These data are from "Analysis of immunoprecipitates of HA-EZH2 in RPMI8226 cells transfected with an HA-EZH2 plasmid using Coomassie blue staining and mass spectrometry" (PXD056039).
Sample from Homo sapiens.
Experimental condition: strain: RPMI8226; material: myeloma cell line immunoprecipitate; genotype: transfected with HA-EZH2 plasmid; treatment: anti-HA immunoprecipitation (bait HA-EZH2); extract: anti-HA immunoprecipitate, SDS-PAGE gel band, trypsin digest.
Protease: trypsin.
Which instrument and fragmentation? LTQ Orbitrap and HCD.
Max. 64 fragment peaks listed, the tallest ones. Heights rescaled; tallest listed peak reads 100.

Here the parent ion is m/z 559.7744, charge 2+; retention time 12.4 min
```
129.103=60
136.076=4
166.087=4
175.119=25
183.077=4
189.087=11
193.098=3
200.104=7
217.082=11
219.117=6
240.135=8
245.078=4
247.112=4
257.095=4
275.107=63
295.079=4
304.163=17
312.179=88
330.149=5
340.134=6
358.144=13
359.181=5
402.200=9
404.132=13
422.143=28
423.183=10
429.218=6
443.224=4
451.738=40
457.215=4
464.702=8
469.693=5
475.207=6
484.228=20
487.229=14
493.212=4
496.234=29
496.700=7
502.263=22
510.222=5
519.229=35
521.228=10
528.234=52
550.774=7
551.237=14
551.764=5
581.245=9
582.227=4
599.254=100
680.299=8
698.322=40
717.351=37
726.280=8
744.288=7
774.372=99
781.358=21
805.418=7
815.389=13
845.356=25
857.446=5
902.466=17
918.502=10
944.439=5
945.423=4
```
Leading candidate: SEKGPVC(+57.02)WR, probability 98%
Cleavages seen: 5 of 8
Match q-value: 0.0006
Protein: Histone-lysine N-methyltransferase EZH2 (EZH2, Q15910)
Protein positions: 8-16
Organism: Homo sapiens
Annotation: 175.119 [y1], 189.087 [a2], 217.082 [b2], 359.181 [y5++], 402.200 [b4], 443.224 [y7-NH3++], 451.738 [y7++], 521.228 [y3], 550.774 [precursor-H2O++], 717.351 [y5], 774.372 [y6], 902.466 [y7], 944.439 [b8]